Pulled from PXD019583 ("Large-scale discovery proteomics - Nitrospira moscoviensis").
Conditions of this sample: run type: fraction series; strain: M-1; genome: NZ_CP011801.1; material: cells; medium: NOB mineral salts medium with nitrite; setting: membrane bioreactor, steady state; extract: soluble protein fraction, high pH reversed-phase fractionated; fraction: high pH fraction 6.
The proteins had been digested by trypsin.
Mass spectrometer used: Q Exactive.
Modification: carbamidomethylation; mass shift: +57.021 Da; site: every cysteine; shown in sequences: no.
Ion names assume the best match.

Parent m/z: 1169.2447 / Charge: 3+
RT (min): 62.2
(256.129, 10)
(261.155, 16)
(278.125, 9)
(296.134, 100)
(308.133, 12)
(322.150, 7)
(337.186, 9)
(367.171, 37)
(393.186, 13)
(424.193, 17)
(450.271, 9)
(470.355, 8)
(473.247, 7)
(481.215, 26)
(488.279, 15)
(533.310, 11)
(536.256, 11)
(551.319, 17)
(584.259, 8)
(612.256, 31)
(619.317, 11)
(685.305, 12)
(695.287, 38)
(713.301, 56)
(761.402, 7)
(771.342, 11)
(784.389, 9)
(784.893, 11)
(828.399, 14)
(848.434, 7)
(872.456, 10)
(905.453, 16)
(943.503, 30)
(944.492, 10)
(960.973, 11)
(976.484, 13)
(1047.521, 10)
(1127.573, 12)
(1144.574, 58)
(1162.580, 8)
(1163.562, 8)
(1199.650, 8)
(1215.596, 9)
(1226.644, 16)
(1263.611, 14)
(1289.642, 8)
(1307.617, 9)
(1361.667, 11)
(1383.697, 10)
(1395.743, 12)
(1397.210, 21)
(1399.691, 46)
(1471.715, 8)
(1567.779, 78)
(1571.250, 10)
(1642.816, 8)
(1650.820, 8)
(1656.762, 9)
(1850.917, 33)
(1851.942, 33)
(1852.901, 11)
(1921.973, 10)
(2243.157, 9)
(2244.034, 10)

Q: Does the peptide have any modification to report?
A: No, there is none to report.

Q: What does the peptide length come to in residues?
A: The peptide has 38 residues.

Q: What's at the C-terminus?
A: It is lysine (K).

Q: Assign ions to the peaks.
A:
261.155 → y2
488.279 → y4
619.317 → y5
761.402 → y7
848.434 → y8
905.453 → y9
976.484 → y10
1047.521 → y11
1144.574 → y12
1215.596 → y13
1399.691 → y15
1567.779 → y17
784.389 → y17^2
1850.917 → y20
1921.973 → y21
2243.157 → y24
1397.210 → y30^2
296.134 → b3
367.171 → b4
424.193 → b5
481.215 → b6
612.256 → b7
713.301 → b8
1162.580 → b13
1263.611 → b14
828.399 → b18^2
278.125 → b3-H2O
695.287 → b8-H2O
960.973 → b21-H2O^2
584.259 → a7
685.305 → a8
1163.562 → parent-NH3^3
256.129 → internal APS
322.150 → internal PSH
337.186 → internal PPAA
393.186 → internal PSHA
450.271 → internal PPAAL
551.319 → internal PPAALT
784.893 → y17^2 iso1

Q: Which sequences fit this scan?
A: SHAAGGMTPPAALTPSHAPSVPAPSAPAAGSAAMNINK [confident]

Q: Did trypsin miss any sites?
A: None.

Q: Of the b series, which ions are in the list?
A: b3, b4, b5, b6, b7, b8, b13, b14 and b18.

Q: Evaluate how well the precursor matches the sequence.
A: Theoretical m/z = 1169.2487, thus error = -3.4 ppm.

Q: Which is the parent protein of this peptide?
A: Uncharacterized protein (NITMOv2_0954, A0A0K2G8V4), residues 138 to 175.